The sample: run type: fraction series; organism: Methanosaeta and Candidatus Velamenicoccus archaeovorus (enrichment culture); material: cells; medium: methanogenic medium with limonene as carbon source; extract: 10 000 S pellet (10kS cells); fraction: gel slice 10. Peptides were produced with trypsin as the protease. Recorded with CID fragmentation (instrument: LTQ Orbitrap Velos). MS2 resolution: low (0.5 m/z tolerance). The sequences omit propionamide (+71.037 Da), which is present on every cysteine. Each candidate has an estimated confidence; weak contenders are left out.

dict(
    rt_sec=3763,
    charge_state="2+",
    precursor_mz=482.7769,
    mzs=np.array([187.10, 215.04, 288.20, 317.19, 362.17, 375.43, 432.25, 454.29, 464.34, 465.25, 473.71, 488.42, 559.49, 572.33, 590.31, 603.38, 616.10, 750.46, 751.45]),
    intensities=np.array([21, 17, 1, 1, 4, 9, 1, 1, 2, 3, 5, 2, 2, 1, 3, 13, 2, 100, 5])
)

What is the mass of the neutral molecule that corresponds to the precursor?
Take the m/z, subtract 1.00728, multiply what remains by 2, and you get 963.539 Da.

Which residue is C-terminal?
Arginine, written R.

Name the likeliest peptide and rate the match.
* TLFDLSLR: 0.99

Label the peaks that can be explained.
a2 187.10, b2 215.04, y2 288.20, b3 362.17, y3 375.43, precursor-18^2 473.71, y4 488.42, b5-18 572.33, b5 590.31, y5 603.38, y6 750.46, y6 13C 751.45

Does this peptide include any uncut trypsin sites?
No, none.

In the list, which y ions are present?
y2, y3, y4, y5 and y6.